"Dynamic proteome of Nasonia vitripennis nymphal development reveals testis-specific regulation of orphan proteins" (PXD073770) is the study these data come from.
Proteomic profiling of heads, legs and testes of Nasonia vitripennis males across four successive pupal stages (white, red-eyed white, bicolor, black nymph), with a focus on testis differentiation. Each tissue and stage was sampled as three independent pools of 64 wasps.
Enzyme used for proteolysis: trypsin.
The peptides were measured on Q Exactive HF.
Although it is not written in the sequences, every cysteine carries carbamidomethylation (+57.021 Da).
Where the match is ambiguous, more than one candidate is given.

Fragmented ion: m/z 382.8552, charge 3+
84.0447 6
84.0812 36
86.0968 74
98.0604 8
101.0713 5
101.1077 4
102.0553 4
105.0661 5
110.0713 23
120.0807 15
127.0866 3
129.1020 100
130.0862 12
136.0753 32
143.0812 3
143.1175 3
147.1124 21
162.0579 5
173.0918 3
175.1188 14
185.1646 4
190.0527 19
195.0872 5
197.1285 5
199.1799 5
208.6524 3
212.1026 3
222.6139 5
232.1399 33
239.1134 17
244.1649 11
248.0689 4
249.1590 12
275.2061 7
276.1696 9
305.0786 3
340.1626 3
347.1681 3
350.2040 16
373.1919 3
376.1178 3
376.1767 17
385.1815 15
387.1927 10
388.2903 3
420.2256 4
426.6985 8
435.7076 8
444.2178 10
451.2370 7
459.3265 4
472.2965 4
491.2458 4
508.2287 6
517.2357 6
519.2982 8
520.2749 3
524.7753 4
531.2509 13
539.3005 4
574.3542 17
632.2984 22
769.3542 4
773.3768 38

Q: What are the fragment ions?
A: y1+ +R at 175.1188 | y2+ +G at 232.1399 | y3+ +D at 347.1681 | y4+ +P at 444.2178 | y4++ at 222.6139 | y5+ +S at 531.2509 | y6+ +T at 632.2984 | y7+ +H at 769.3542 | y7++ at 385.1815 | y8++ +T at 435.7076 | y9++ +Y at 517.2357 | y7-H2O++ at 376.1767 | y8-H2O++ at 426.6985 | y9-H2O++ at 508.2287 | a2+ at 249.1590 | a3+ at 350.2040 | internal TH at 239.1134 | internal THT at 340.1626 | L/I immonium at 86.0968 | H immonium at 110.0713 | Y immonium at 136.0753

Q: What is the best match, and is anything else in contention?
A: LYTHTSPDGR [0.99]

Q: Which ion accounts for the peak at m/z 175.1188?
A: m/z 175.1188: y1+, the last residue (R), charge 1+.

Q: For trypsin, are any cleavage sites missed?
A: Zero missed sites.

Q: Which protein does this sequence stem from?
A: Nesprin-1 (A0A7M7IQN9), residues 3331 to 3340 (other genes whose proteins hold it: 11).

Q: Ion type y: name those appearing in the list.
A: y1, y2, y3, y4, y5, y6, y7, y8 and y9.